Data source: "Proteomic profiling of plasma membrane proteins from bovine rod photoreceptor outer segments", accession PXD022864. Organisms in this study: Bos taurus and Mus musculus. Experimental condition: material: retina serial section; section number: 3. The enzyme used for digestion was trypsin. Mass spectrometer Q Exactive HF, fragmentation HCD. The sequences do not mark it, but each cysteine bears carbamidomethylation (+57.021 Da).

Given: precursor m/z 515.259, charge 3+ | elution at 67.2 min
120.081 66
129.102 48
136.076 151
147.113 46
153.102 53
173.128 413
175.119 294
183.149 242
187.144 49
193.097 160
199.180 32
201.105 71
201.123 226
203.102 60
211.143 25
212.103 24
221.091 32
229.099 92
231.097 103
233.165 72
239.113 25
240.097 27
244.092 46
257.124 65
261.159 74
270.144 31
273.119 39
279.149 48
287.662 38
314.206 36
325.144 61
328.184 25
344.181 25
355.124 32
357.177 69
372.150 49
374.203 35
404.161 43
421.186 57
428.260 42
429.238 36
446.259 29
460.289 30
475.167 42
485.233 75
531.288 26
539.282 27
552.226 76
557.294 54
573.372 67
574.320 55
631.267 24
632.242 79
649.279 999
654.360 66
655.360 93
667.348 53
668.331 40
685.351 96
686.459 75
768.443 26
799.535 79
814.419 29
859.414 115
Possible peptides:
* TVLDQQPIPMMDR (0.99)
PTMs: none
Molecular formula: C65H110N18O21S2
Bonds covered: 9 of 12
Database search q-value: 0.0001
Measured neutral mass: 1542.755 Da
Order not shown by the fragments: T1-V2, P7-I8, M11-D12
Peak identities:
y1 +R 175.119
y3 +MD 421.186
y4 +M 552.226
y5 +P 649.279
y5^2 325.144
y7 +PI 859.414
b2 +TV 201.123
b3 +L 314.206
b4 +D 429.238
b5 +Q 557.294
b6 +Q 685.351
y2-NH3 273.119
y3-NH3 404.161
y5-H2O 631.267
y8-H2O^2 485.233
b5-H2O 539.282
b6-NH3 668.331
a2 173.128
int PI-CO 183.149
int PM-CO 201.105
int PI 211.143
int PM 229.099
int DQ 244.092
int QQ 257.124
int VLD 328.184
int LDQ 357.177
int DQQ 372.150
int PMMD 475.167